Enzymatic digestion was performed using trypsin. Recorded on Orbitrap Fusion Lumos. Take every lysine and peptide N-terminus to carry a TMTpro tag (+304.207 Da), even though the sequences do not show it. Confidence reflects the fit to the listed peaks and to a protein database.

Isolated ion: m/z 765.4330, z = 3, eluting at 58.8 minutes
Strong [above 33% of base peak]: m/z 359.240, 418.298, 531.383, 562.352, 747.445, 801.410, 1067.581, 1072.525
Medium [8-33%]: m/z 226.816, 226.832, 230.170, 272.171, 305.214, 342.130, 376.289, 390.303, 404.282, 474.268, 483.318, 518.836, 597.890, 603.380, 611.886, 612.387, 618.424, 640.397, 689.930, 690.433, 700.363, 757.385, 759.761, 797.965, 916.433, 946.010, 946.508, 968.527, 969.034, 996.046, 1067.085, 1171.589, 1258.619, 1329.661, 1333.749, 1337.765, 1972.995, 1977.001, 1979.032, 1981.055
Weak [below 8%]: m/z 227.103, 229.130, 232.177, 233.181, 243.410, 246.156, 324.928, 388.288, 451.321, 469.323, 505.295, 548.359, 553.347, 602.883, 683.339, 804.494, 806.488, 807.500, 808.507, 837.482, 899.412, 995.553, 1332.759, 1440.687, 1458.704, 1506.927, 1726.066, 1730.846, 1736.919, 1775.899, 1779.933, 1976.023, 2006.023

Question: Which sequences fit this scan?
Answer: VKEASVGVDTPEDLAR [very high, 99%]

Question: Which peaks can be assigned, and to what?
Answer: y2 246.156, y3 359.240, y4 474.268, y6 700.363, y7 801.410, y8 916.433, y10 1072.525, y11 1171.589, y12 1258.619, y13 1329.661, y14 1458.704, y15^2 946.010, b1 404.282, b3^2 483.318, b4^2 518.836, b5^2 562.352, b6^2 611.886, b7^2 640.397, b8^2 689.930, b9^2 747.445, b10^2 797.965, b13^2 968.527, y2-NH3 229.130, y6-NH3 683.339, y8-NH3 899.412, y14-H2O 1440.687, b5-H2O^2 553.347, b6-H2O^2 602.883, b11-H2O^2 837.482, a1 376.289, precursor-NH3^3 759.761, int(PE) 227.103, int(PED) 342.130, tag ion 305.214, b6-H2O^2 isotope 603.380, b6^2 isotope 612.387, b8^2 isotope 690.433, y15^2 isotope 946.508, b13^2 isotope 969.034

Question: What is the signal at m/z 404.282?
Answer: m/z 404.282 is due to b1, that is, the first residue (V), charge 1+.

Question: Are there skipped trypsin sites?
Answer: The count is 1, after K2.

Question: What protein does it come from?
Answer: 3-deoxy-manno-octulosonate cytidylyltransferase (kdsB, Q6MPP1), residues 222 to 237.

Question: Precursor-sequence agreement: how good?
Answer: The mass error is -0.1 ppm, as the calculated m/z is 765.4331.